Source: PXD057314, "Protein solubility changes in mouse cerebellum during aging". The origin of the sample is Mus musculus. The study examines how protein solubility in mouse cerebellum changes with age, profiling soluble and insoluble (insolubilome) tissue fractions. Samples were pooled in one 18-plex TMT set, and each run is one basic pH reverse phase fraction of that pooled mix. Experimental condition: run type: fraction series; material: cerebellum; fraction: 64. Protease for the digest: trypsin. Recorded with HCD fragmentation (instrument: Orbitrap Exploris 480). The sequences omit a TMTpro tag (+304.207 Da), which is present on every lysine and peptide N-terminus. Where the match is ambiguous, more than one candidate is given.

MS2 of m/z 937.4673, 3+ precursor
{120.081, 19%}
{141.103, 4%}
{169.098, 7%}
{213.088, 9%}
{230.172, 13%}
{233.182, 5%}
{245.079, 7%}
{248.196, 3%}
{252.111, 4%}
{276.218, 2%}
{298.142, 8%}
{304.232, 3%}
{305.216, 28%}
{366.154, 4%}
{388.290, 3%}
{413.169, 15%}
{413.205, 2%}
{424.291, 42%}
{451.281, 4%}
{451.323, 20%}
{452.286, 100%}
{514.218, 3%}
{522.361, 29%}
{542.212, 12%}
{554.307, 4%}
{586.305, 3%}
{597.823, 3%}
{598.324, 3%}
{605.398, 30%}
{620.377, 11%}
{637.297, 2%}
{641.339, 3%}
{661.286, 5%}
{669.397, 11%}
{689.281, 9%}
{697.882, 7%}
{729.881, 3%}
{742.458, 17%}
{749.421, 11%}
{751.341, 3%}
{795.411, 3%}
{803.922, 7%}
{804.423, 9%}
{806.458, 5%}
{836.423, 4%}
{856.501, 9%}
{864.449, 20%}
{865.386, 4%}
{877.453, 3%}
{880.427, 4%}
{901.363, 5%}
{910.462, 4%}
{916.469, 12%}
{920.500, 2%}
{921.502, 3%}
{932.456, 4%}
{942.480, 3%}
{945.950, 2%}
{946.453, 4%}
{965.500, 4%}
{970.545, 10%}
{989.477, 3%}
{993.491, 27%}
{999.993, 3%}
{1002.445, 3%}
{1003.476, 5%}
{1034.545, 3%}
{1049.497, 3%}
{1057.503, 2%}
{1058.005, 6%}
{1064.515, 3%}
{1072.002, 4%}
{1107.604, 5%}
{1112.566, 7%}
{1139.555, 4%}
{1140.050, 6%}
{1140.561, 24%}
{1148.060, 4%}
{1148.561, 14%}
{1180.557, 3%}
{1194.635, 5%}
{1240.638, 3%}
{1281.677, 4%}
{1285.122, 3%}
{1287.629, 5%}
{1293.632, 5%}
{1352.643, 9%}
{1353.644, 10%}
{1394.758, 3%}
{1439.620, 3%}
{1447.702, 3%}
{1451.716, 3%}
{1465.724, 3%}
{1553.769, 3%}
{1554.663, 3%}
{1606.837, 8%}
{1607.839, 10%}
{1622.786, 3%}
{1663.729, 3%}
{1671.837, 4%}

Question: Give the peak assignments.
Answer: F immonium at 120.081, internal PA-CO at 141.103, internal PA at 169.098, internal PD at 213.088, internal ED at 245.079, internal HN at 252.111, internal PAE at 298.142, intact tag at 305.216, internal HNN at 366.154, internal PAED at 413.169, internal PDLS at 413.205, a1 at 424.291, y1 at 451.323, b1 at 452.286, y2 at 522.361, internal PAEDE at 542.212, y7-CH4SO++ at 554.307, y7++ at 586.305, y3-CH4SO at 605.398, b3 at 620.377, internal PDLSSH at 637.297, y3 at 669.397, internal PAEDEF at 689.281, y10-CH4SO++ at 697.882, y10++ at 729.881, y4-CH4SO at 742.458, b4 at 749.421, y4 at 806.458, y5-CH4SO at 856.501, b5 at 864.449, y5 at 920.500, y5 13C at 921.502, b14++ at 945.950, b14++ 13C at 946.453, a6 at 965.500, y6-CH4SO at 970.545, b6 at 993.491, y6 at 1034.545, y7-CH4SO at 1107.604, a7 at 1112.566, b7 at 1140.561, y8-CH4SO at 1194.635, y9-CH4SO at 1281.677, b9 at 1352.643, b9 13C at 1353.644, y10-CH4SO at 1394.758, b10 at 1465.724, y12-CH4SO at 1606.837, y12-CH4SO 13C at 1607.839

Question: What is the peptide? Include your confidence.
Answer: FPAEDEFPDLSSHNNHM[Oxidation]AK
Reliability: 99%
Other contenders: nothing close